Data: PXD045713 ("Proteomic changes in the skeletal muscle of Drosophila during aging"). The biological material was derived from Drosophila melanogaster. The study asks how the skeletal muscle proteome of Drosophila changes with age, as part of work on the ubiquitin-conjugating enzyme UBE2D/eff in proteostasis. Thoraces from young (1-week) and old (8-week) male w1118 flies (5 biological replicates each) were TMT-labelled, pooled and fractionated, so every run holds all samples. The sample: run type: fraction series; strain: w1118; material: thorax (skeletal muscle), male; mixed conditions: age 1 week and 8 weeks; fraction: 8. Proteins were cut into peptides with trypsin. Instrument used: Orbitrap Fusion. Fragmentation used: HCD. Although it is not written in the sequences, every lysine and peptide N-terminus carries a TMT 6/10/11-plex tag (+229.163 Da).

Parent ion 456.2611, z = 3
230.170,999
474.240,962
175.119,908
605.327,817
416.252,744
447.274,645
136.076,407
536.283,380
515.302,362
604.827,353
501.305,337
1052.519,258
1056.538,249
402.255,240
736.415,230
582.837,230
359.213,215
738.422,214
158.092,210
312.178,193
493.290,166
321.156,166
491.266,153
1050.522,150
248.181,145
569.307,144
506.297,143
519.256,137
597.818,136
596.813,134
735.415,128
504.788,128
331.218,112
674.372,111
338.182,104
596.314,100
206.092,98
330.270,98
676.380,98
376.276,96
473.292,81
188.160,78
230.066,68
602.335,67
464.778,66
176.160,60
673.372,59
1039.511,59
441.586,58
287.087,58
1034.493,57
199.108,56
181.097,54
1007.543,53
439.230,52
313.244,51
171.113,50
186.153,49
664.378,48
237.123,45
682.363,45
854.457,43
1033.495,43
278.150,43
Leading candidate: EDKPTYR
Est. probability: 0.99
Mods: only the fixed ones; Elemental formula: C55[13C]8H101N13[15N]2O18; Theoretical neutral mass: 1365.7658 Da; Mass error: -3.2 ppm; Backbone bonds with an ion: 6 of 6; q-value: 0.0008; Precursor neutral mass: 1365.761 Da
Ion assignments:
tag ion	230.170
b2+	474.240
y1+	175.119
b3++	416.252
y5++	447.274
imm Y	136.076
y4+	536.283
b5++	515.302
b1+	359.213
y1-NH3+	158.092
y2-NH3+	321.156
b5-H2O++	506.297
y4-NH3+	519.256
y6++	504.788
a1+	331.218
y2+	338.182
int. DK	473.292
b4++	464.778
int. PT	199.108
int. PT-H2O	181.097
y3+	439.230
int. PT-CO	171.113